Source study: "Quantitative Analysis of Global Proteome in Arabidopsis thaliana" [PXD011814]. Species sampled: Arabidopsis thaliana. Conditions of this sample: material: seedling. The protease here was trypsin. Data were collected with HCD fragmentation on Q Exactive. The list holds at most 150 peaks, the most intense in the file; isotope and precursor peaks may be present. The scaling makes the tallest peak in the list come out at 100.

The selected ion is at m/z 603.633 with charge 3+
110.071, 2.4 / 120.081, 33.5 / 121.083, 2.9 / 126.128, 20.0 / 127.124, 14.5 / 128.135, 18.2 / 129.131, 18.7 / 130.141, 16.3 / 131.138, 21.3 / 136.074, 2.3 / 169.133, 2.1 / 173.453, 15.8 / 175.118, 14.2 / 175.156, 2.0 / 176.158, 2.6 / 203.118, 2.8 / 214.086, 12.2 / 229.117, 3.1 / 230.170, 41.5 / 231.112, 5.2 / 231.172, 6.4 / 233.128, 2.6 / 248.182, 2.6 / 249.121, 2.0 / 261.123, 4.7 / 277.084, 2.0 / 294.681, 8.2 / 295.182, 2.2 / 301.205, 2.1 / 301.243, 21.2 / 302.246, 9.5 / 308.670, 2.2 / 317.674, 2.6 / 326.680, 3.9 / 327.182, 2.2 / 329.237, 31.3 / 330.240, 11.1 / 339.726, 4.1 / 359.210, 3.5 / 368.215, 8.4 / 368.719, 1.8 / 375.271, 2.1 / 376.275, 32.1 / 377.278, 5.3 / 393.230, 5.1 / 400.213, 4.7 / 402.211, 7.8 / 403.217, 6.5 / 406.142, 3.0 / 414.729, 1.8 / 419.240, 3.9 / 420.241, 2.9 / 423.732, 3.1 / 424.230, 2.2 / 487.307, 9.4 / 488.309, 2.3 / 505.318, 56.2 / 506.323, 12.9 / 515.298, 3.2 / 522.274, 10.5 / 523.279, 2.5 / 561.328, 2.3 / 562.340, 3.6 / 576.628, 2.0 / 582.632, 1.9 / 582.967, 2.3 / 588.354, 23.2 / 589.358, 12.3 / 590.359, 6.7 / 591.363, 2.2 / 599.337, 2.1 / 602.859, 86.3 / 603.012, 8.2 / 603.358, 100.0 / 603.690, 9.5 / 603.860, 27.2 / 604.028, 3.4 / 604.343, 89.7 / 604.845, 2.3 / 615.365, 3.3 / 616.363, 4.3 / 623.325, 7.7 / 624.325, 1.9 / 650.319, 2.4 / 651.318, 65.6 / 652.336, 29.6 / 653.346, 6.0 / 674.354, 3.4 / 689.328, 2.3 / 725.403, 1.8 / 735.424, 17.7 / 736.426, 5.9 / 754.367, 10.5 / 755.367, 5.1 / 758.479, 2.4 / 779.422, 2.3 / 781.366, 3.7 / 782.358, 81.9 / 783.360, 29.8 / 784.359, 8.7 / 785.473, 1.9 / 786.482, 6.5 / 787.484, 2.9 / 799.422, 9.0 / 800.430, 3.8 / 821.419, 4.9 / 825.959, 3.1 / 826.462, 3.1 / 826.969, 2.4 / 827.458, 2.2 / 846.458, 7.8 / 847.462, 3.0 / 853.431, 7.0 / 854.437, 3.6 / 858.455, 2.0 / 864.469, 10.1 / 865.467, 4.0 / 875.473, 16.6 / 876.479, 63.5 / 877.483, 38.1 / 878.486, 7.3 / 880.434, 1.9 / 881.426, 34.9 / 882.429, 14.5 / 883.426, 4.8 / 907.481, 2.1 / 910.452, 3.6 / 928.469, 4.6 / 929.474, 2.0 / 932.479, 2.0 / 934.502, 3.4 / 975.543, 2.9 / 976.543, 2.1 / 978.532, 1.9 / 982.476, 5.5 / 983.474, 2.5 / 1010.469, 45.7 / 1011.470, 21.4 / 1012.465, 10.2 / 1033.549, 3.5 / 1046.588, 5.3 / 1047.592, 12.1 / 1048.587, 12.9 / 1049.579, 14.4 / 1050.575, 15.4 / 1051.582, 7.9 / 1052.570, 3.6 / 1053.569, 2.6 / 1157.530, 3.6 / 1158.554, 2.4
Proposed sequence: [+229.1629]-YEEMVEFM[+15.9949]EK[+229.1629] [99%]
Elemental formula: C75[13C]8H127N13[15N]2O25S2
Calculated monoisotopic mass: 1807.8778 Da
Explained intensity: 50%
Observed mass: 1807.877 Da
Order taken from the database: none
Matched peaks: 376.275 y1+, 505.318 y2+, 326.680 y3++, 799.422 y4+, 400.213 y4++, 928.469 y5+, 393.230 b1+, 522.274 b2+, 651.318 b3+, 782.358 b4+, 881.426 b5+, 1010.469 b6+, 1157.530 b7+, 487.307 y2-H2O+, 588.354 y3-CH4SO+, 294.681 y3-CH4SO++, 317.674 y3-H2O++, 735.424 y4-CH4SO+, 368.215 y4-CH4SO++, 864.469 y5-CH4SO+, 910.452 y5-H2O+, 623.325 a3+, 754.367 a4+, 853.431 a5+, 982.476 a6+, 229.117 int VE, 277.084 int M[+15.9949]E, 120.081 immonium F, 136.074 immonium Y, 230.170 tag ion, 126.128 reporter ion, 127.124 reporter ion, 128.135 reporter ion, 129.131 reporter ion, 130.141 reporter ion, 131.138 reporter ion, 121.083 immonium F iso1, 231.172 tag ion iso1, 295.182 y3-CH4SO++ iso1, 327.182 y3++ iso1, 368.719 y4-CH4SO++ iso1, 377.278 y1+ iso1, 488.309 y2-H2O+ iso1, 506.323 y2+ iso1, 523.279 b2+ iso1, 589.358 y3-CH4SO+ iso1, 590.359 y3-CH4SO+ iso2, 591.363 y3-CH4SO+ iso3, 624.325 a3+ iso1, 736.426 y4-CH4SO+ iso1, 755.367 a4+ iso1, 783.360 b4+ iso1, 784.359 b4+ iso2, 800.430 y4+ iso1, 854.437 a5+ iso1, 865.467 y5-CH4SO+ iso1, 882.429 b5+ iso1, 883.426 b5+ iso2, 929.474 y5+ iso1, 983.474 a6+ iso1, 1011.470 b6+ iso1, 1012.465 b6+ iso2